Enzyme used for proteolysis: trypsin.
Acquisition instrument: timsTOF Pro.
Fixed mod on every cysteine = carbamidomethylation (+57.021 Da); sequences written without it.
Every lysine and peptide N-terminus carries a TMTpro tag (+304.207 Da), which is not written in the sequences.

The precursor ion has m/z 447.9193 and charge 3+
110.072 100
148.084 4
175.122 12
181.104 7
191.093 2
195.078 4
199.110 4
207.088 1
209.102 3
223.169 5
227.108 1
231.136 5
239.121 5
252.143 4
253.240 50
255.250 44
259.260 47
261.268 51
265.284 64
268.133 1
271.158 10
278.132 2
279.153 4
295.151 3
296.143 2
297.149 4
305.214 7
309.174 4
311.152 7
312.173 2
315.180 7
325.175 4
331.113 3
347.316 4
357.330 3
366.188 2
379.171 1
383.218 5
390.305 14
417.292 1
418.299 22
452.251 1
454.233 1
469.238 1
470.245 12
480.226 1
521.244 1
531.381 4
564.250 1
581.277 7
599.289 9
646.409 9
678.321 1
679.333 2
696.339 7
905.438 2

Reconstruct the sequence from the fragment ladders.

For the precursor at m/z 447.9193 in charge state 3+, the neutral mass is 1340.736 Da.

Starting from water plus a proton (19.018), the y series reads from the C-terminus:
y1 175.122: +156.104 = R
y2 312.173: +137.051 = H
y3 383.218: +71.045 = A
y4 470.245: +87.027 = S
y5 599.289: +129.044 = E
y6 696.339: +97.050 = P
The gap from the last y ion to the whole peptide (MH+) is 645.40, which corresponds to a gap that this step does not resolve

The b ions, taken from the N-terminus, build up from a proton (1.007):
b1 418.299: +417.292 = L/I with the terminal +304.21
b2 531.381: +113.082 = L/I
b3 646.409: +115.028 = D

Peptide match LLDPESAHR; calc. mass 1340.737 Da. The ladders do not distinguish L from I.

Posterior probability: 99%
Fragment assignments: 110.072 is H immonium, 418.299 is b1, 390.305 is a1, 175.122 is y1, 470.245 is y4, 599.289 is y5, 646.409 is b3, 305.214 is cleaved tag, 696.339 is y6, 581.277 is y5-H2O, 383.218 is y3, 531.381 is b2, 295.151 is y2-NH3, 312.173 is y2, 366.188 is y3-NH3, 678.321 is y6-H2O